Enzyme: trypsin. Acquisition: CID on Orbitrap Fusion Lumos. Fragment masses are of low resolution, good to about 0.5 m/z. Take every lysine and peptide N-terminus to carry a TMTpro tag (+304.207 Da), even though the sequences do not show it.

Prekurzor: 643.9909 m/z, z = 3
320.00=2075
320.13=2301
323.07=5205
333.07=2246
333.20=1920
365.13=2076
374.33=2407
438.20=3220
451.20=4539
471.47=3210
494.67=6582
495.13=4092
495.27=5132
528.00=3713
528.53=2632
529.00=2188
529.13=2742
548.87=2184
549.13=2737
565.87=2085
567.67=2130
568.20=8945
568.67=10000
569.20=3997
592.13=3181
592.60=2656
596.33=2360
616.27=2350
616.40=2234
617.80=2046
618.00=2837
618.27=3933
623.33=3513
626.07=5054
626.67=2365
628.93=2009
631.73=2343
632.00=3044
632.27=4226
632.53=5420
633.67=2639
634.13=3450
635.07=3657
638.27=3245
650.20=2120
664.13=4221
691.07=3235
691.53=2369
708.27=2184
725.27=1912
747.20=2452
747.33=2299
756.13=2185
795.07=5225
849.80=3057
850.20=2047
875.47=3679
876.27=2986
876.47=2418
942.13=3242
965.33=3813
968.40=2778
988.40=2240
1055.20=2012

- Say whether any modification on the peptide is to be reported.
  Yes: oxidation on M7.

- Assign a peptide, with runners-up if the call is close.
  IESIQLM(+15.99)MDSETGR, 98%

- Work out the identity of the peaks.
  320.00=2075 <n/a>
320.13=2301 <n/a>
323.07=5205 <n/a>
333.07=2246 <y3>
333.20=1920 <n/a>
365.13=2076 <n/a>
374.33=2407 <n/a>
438.20=3220 <n/a>
451.20=4539 <n/a>
471.47=3210 <y8++>
494.67=6582 <n/a>
495.13=4092 <n/a>
495.27=5132 <n/a>
528.00=3713 <y9++>
528.53=2632 <n/a>
529.00=2188 <n/a>
529.13=2742 <n/a>
548.87=2184 <n/a>
549.13=2737 <y5>
565.87=2085 <n/a>
567.67=2130 <n/a>
568.20=8945 <n/a>
568.67=10000 <b7++>
569.20=3997 <n/a>
592.13=3181 <y10++>
592.60=2656 <n/a>
596.33=2360 <n/a>
616.27=2350 <b3-H2O>
616.40=2234 <n/a>
617.80=2046 <n/a>
618.00=2837 <n/a>
618.27=3933 <n/a>
623.33=3513 <n/a>
626.07=5054 <n/a>
626.67=2365 <n/a>
628.93=2009 <n/a>
631.73=2343 <n/a>
632.00=3044 <n/a>
632.27=4226 <n/a>
632.53=5420 <n/a>
633.67=2639 <n/a>
634.13=3450 <b3>
635.07=3657 <n/a>
638.27=3245 <n/a>
650.20=2120 <n/a>
664.13=4221 <y6>
691.07=3235 <b9++>
691.53=2369 <n/a>
708.27=2184 <n/a>
725.27=1912 <n/a>
747.20=2452 <b4>
747.33=2299 <n/a>
756.13=2185 <n/a>
795.07=5225 <y7>
849.80=3057 <b12++>
850.20=2047 <n/a>
875.47=3679 <b5>
876.27=2986 <n/a>
876.47=2418 <n/a>
942.13=3242 <y8>
965.33=3813 <n/a>
968.40=2778 <n/a>
988.40=2240 <b6>
1055.20=2012 <y9>